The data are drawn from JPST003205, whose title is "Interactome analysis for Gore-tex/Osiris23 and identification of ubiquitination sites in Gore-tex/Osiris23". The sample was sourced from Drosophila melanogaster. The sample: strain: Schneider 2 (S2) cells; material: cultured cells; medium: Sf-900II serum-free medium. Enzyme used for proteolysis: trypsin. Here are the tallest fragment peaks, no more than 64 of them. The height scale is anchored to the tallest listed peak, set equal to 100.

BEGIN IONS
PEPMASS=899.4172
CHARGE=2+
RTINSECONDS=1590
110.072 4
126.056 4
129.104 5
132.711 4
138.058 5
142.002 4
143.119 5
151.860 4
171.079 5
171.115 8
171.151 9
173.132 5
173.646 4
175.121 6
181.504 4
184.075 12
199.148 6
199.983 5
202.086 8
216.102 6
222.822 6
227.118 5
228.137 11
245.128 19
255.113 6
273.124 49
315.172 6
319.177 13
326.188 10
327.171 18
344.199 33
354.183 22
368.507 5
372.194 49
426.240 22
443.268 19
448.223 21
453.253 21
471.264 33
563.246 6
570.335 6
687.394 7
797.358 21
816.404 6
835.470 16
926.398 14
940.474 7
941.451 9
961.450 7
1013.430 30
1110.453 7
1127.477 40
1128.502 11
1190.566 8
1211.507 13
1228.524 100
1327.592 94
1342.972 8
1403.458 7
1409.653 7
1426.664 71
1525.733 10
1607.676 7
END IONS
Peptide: GSGAVVVTNSESFDESGR
Match probability: 99%
Runners-up: none found
Molecular formula: C73H116N22O31; Intensity explained: 79%; Protein match: Peroxisomal multifunctional enzyme type 2 (Mfe2, Q9VXJ0); Residues: 420-437; Organism: Drosophila melanogaster; Residues the ladder does not order: G1-G3, S12-F13, S16-G17
Peak annotations: y1 at 175.121, y3 at 319.177, y4 at 448.223, y5 at 563.246, y7 at 797.358, y8 at 926.398, y9 at 1013.430, y10 at 1127.477, y11 at 1228.524, y12 at 1327.592, y13 at 1426.664, y14 at 1525.733, b3 at 202.086, b4 at 273.124, b5 at 372.194, b6 at 471.264, b7 at 570.335, y10-NH3 at 1110.453, y11-NH3 at 1211.507, y13-NH3 at 1409.653, b3-H2O at 184.075, b4-H2O at 255.113, b5-H2O at 354.183, b6-H2O at 453.253, a4 at 245.128, a5 at 344.199, a6 at 443.268, AV-CO internal at 143.119, AV internal at 171.115, VV-CO internal at 171.151, VV internal at 199.148, TN internal at 216.102, GAV internal at 228.137, VTN internal at 315.172